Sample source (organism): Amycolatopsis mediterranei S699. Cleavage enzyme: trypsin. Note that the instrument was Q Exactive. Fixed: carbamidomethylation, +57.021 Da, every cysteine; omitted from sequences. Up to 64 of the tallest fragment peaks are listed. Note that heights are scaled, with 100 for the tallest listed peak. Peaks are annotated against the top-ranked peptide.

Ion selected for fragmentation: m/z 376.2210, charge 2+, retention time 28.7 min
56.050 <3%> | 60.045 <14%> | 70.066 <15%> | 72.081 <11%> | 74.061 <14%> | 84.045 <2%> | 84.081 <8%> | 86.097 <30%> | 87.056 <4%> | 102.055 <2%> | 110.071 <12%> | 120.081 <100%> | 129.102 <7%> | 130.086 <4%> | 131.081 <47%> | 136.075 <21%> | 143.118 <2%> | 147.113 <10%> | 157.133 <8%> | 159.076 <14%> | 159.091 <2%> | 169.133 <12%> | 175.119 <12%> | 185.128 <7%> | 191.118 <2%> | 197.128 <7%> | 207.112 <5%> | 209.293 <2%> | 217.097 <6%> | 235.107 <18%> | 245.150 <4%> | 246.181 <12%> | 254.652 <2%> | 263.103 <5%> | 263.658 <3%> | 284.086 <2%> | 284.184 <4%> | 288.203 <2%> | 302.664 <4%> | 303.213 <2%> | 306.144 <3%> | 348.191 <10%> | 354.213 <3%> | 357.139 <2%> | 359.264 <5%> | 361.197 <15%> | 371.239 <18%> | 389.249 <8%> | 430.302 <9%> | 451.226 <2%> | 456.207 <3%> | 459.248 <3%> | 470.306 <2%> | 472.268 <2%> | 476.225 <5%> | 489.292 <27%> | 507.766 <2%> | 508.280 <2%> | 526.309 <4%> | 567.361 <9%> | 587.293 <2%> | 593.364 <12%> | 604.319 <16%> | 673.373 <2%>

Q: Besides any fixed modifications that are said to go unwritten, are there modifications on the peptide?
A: No.

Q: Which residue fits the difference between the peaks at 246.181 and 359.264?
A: The peaks are 113.083 apart, matching leucine or isoleucine (L/I) with residue mass 113.084.

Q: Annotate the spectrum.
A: y1 at 147.113; y2 at 246.181; y3 at 359.264; y4 at 430.302; y5 at 593.364; b2 at 159.076; y1-H2O at 129.102; y1-NH3 at 130.086; a1 at 60.045; a2 at 131.081; internal AYA at 306.144; internal YAI at 348.191; imm(V) at 72.081; imm(K-NH3) at 84.081; imm(L/I) at 86.097; imm(Y) at 136.075

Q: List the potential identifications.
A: SAYAIVK
ID confidence: very high

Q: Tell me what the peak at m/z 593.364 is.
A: The signal at m/z 593.364 is annotated y5: the last 5 residues (YAIVK), charge 1+.

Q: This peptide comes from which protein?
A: Large ribosomal subunit protein bL21 (rplU, A0A9R0P2X2), residues 2 to 8.

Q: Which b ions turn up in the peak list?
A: b2.